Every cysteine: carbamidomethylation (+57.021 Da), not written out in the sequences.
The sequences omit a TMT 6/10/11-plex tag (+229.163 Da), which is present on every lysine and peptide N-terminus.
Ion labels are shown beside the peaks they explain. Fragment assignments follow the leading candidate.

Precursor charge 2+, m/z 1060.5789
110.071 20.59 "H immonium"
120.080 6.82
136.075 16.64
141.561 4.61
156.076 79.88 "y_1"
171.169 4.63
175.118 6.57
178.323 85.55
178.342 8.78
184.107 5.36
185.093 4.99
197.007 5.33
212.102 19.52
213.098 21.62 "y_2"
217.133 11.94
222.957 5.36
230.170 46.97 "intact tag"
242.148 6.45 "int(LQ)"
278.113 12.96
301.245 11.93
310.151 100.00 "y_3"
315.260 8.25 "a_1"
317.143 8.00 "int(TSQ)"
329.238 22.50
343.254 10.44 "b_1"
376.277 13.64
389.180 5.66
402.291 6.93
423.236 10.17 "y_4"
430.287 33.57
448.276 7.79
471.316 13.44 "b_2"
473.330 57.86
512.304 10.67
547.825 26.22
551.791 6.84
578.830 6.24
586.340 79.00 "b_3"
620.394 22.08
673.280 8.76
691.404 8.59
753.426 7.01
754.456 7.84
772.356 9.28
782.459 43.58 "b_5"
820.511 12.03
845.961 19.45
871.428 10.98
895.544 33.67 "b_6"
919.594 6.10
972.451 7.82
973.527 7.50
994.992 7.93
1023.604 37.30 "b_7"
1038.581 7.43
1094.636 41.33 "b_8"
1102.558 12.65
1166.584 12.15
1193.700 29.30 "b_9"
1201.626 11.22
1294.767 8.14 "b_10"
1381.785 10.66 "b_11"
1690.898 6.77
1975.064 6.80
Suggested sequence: IQDPVLQAVTSQTSLPGH, high
Backbone bonds with an ion: 14 of 17 | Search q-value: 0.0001
Apparently also in the isolation window: VTPPEGYEVVTVFPK, charge 2, m/z 1060.60; its peaks: y_1 at 376.277, b_2 at 430.287, y_2 at 473.330, y_3 at 620.394, y_5 at 820.511, b_8 at 1102.558, b_9 at 1201.626

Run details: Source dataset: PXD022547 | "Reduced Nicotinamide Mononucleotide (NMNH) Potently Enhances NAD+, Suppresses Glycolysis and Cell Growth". The sample originates from Homo sapiens. Experimental condition: material: cultured cells. The peptides result from digestion with trypsin. Precursors were fragmented using HCD; instrument: Orbitrap Fusion Lumos.